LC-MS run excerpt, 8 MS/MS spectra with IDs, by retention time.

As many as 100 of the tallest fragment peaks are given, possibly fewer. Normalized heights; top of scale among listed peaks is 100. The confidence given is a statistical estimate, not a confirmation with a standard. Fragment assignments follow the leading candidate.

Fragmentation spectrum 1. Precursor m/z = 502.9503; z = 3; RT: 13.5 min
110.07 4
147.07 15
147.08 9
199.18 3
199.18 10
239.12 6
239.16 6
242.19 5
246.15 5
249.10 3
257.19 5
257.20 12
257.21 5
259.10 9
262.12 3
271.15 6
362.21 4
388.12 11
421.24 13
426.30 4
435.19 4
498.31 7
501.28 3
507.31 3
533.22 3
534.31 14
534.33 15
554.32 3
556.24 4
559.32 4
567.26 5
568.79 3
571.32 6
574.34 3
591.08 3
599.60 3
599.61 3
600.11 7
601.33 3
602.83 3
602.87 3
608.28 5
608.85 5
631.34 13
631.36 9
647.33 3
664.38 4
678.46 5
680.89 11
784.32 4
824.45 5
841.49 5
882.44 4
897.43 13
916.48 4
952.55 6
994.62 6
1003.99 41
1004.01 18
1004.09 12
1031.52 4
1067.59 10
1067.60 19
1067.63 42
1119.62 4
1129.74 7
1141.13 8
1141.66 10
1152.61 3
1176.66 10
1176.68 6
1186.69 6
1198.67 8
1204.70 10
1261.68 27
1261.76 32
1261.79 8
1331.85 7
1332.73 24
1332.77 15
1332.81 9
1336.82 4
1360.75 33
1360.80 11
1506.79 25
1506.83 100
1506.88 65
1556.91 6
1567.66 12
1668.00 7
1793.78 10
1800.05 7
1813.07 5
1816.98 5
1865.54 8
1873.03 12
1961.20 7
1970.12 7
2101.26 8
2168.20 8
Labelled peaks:
imm(H): 110.07
y1: 147.08
a3: 242.19
y2: 246.15
b4: 426.30
b9(2+): 534.31
b10(2+): 602.83
y6-18: 608.28
b11(2+): 631.36
b6-17: 678.46
b12(2+): 680.89
b8: 952.55
b9: 1067.60
a10: 1176.68
b10-18: 1186.69
b10: 1204.70
b11: 1261.68
y11-18: 1332.73
a12: 1332.77
b12: 1360.75
prec: 1506.83
Peptide: GVIRRLWADHGVQ
Estimated confidence: secure
Modifications: none | Order taken from the database: G1-R4, R5-A8

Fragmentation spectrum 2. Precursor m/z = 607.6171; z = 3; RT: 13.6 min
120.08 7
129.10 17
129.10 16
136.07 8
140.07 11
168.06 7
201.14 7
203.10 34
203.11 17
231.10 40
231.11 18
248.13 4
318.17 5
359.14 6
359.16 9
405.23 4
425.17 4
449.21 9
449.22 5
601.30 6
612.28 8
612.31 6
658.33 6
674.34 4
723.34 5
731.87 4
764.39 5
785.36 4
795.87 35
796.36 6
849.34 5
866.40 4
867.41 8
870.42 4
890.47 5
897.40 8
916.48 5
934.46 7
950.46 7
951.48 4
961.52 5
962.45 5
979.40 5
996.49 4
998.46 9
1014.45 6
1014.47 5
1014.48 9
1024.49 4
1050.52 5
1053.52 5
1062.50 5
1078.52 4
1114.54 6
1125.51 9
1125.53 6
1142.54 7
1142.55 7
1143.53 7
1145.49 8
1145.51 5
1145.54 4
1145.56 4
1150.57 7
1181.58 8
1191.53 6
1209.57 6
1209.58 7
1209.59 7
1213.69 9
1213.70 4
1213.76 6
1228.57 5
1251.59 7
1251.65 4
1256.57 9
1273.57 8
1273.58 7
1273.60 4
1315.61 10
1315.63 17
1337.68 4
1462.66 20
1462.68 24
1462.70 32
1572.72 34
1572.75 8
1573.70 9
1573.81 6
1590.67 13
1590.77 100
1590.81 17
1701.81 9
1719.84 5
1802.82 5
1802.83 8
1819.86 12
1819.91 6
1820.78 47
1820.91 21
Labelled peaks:
imm(F): 120.08
imm(Y): 136.07
a2: 203.10
b2: 231.10
y3: 318.17
b3: 359.16
y4: 449.22
y5: 612.28
y11(2+): 658.33
y12-17(2+): 723.34
y12(2+): 731.87
y13(2+): 795.87
y8: 996.49
y9-18: 1125.51
y9: 1143.53
b10-64: 1145.56
y10-64: 1150.57
b10-18: 1191.53
b10: 1209.57
y11: 1315.61
y12: 1462.68
y13-18: 1572.72
y13-17: 1573.70
y13: 1590.77
y14-18: 1701.81
y14: 1719.84
Peptide: TEQFTAM[Oxidation]RDLYMKNG
Estimated confidence: secure
Modifications: oxidation on M7 | Order taken from the database: T5-A6, R8-L10, K13-G15

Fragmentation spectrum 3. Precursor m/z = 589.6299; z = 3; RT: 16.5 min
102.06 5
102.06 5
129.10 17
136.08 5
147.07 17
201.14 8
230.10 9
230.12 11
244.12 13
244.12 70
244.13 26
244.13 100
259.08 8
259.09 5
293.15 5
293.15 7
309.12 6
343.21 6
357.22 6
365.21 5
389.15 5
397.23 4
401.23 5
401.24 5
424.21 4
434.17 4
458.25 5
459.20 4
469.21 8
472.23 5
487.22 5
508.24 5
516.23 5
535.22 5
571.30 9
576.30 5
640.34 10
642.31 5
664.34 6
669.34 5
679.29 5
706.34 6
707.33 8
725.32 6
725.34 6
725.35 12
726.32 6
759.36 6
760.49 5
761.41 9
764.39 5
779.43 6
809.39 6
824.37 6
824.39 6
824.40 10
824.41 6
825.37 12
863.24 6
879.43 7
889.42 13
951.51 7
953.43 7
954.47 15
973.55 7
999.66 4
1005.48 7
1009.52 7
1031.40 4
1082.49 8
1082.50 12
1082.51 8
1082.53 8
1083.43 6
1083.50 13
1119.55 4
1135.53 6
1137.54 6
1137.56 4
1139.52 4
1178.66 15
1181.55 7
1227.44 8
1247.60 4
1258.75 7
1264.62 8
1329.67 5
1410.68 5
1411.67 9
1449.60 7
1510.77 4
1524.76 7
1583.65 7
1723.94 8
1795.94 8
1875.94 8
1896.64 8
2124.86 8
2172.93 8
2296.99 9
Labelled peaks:
imm(E): 102.06
imm(Y): 136.08
y1: 147.07
y2: 244.13
y3: 357.22
b6-18: 707.33
b6: 725.34
b7: 824.40
b8: 953.43
b9: 1082.49
y10-17: 1082.53
b10: 1181.55
b11-18: 1264.62
y12-18: 1329.67
b12: 1410.68
b12+i: 1411.67
Peptide: KYQM[Oxidation]TGVEEVTQIPQ
Estimated confidence: probable
Modifications: oxidation on M4 | Order taken from the database: K1-G6, T11-Q12

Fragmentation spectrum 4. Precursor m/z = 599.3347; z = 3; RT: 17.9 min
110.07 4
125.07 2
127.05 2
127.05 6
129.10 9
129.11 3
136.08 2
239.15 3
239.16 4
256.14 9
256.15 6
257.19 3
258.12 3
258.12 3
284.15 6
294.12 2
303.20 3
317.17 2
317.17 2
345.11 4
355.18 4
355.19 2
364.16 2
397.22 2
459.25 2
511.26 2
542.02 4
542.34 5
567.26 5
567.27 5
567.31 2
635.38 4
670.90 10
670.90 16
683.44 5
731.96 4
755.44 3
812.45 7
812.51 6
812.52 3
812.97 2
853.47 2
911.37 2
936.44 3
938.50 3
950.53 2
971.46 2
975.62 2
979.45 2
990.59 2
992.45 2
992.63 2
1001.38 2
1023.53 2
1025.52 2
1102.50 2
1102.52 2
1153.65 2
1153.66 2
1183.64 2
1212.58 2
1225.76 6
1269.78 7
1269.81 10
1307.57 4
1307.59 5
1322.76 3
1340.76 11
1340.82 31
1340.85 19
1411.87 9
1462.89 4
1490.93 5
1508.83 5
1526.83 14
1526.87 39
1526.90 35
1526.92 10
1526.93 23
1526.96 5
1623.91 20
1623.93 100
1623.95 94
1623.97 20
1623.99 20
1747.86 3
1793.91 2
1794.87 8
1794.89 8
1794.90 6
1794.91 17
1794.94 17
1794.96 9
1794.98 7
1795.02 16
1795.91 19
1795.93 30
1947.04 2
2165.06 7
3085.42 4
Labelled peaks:
imm(R): 129.11
PWA internal: 355.18
y9(2+): 542.34
y11(2+): 635.38
y12(2+): 670.90
y13-17(2+): 755.44
y14(2+): 812.45
y7-18: 812.51
y10-17: 1153.66
y11: 1269.78
y12-18: 1322.76
y12: 1340.82
y13-18: 1508.83
y13: 1526.87
y14: 1623.93
Peptide: GDPWAVSPRRKLISVD
Estimated confidence: probable
Modifications: none | Order taken from the database: G1-D2, V6-S7, P8-D16

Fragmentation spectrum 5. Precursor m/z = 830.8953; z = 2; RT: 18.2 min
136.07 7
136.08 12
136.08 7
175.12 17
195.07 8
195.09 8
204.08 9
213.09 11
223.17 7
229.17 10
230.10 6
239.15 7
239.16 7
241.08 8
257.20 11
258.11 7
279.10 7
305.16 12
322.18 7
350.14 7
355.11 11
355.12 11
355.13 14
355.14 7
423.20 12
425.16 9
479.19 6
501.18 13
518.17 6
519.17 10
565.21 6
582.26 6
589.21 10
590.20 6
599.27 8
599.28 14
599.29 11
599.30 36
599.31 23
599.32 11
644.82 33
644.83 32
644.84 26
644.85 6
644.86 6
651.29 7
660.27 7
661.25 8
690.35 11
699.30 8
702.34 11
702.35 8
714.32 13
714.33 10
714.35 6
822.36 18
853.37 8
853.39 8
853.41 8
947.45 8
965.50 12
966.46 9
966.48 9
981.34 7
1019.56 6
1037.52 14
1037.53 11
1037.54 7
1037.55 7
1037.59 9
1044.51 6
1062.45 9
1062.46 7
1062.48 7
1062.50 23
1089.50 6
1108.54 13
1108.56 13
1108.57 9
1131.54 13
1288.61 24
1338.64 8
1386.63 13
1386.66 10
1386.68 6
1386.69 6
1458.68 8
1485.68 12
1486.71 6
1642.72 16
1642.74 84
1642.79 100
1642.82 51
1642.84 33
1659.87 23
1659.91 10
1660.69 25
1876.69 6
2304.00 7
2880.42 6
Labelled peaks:
imm(Y): 136.08
y1: 175.12
b2-17: 241.08
b2: 258.11
y2-17: 305.16
y2: 322.18
DYA internal: 350.14
b3-18: 355.13
b4-18: 518.17
b4-17: 519.17
y4-17: 582.26
b5-18: 589.21
b5-17: 590.20
y4: 599.30
y10(2+): 644.83
b6-18: 660.27
b6-17: 661.25
y11(2+): 702.34
y5: 714.32
prec-17(2+): 822.36
y6-17: 853.39
b8: 947.45
y7-18: 965.50
y7-17: 966.48
y8-17: 1037.52
b9: 1062.48
y9-17: 1108.56
y10: 1288.61
y11-17: 1386.66
Peptide: QEDYAAIRDNYFR
Estimated confidence: secure
Modifications: none | Order taken from the database: Q1-E2, Y4-R8, N10-Y11

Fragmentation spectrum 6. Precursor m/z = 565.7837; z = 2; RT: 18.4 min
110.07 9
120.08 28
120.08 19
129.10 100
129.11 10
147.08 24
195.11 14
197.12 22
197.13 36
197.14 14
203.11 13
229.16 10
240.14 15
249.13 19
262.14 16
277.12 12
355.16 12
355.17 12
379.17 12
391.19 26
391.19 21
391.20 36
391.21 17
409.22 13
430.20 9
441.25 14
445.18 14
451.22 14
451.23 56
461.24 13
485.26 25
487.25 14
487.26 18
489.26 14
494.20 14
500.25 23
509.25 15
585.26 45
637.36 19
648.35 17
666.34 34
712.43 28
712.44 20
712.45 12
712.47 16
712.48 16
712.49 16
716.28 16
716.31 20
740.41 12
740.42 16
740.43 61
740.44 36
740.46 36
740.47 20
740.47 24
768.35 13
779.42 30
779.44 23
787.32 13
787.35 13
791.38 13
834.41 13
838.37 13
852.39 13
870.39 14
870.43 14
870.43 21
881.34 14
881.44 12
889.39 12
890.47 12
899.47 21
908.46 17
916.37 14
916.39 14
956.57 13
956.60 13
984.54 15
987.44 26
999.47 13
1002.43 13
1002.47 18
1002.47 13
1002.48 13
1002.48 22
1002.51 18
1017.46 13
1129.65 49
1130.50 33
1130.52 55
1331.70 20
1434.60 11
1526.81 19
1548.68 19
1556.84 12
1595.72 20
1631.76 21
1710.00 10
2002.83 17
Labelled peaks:
imm(F): 120.08
b3: 379.17
b4: 494.20
b8(2+): 500.25
y4: 509.25
y5: 637.36
b7-18: 852.39
b7: 870.43
y7-18: 881.44
y7: 899.47
b8: 999.47
y8: 1002.47
Peptide: KCFDKTFEI
Estimated confidence: probable
Modifications: none | Order taken from the database: T6-F7

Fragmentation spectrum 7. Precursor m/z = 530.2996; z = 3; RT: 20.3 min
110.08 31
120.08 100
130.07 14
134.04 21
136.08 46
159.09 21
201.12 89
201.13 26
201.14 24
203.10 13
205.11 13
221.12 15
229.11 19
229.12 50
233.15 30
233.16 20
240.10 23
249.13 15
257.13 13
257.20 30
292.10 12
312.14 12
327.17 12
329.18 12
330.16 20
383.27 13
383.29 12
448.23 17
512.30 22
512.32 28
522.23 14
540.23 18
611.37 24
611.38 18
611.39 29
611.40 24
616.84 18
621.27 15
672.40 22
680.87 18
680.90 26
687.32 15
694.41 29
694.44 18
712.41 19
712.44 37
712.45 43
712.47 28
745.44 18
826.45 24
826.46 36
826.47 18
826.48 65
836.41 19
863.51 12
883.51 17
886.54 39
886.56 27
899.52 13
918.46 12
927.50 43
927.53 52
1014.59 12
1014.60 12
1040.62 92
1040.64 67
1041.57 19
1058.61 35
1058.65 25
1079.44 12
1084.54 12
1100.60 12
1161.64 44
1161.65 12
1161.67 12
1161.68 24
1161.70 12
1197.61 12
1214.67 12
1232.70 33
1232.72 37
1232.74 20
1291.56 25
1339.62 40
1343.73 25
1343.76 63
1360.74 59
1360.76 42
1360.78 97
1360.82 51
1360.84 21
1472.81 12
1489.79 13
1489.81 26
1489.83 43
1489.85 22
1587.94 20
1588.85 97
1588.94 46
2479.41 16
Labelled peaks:
imm(F): 120.08
a2: 201.12
b2: 229.12
a3: 329.18
y11(2+): 616.84
y6: 672.40
y12(2+): 680.90
y8: 886.54
y9: 1014.60
y10: 1161.67
y11-18: 1214.67
y11: 1232.72
y12-17: 1343.73
y12: 1360.78
y13-17: 1472.81
y13: 1489.81
Peptide: VEQAFQTIARNALK
Estimated confidence: secure
Modifications: none | Order taken from the database: T7-I8, A9-K14

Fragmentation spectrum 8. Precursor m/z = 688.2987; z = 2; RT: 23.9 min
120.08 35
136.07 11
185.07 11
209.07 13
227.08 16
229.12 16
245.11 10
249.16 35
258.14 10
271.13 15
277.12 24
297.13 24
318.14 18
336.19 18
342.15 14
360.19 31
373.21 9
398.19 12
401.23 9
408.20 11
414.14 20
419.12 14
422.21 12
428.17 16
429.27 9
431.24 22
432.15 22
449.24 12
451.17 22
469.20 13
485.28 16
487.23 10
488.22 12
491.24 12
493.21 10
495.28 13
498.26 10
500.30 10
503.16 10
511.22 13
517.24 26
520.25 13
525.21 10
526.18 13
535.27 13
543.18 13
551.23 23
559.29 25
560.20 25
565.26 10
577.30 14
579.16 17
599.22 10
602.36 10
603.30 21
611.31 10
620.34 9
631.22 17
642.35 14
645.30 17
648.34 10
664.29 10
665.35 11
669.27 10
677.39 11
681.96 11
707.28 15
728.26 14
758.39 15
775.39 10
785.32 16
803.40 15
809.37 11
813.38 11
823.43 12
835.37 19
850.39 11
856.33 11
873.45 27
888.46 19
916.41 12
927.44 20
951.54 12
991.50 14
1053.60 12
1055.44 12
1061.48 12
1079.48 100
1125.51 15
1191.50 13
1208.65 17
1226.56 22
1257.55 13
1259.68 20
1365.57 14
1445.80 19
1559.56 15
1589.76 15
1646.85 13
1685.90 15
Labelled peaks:
imm(Y): 136.07
a2: 249.16
y2: 297.13
b3-18: 360.19
b4-18: 431.24
b4: 449.24
y4: 526.18
b6-18: 559.29
b6: 577.30
a7: 620.34
b7: 648.34
y6: 728.26
b9: 850.39
y8: 856.33
b11-18: 1061.48
b11: 1079.48
b12: 1226.56
Peptide: IYTAAGASDNDFM
Estimated confidence: secure
Modifications: none | Order taken from the database: I1-A4, S8-D9, N10-D11

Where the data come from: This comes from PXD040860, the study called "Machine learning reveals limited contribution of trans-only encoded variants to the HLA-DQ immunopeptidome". Sample species: Homo sapiens. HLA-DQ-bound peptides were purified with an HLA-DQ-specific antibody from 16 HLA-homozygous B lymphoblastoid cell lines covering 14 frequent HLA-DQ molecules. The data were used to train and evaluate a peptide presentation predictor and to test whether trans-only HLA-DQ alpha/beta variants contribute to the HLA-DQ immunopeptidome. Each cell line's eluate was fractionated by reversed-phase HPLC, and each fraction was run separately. Sample conditions: run type: fraction series; strain: IHW09063; material: HLA-homozygous B lymphoblastoid cells; medium: RPMI with 15% fetal bovine serum and sodium pyruvate; extract: HLA-DQ-bound peptides (SPVL3 antibody affinity eluate); fraction: RP-HPLC fraction 21. There was no protease digestion in this experiment. Acquisition was done on TripleTOF 5600.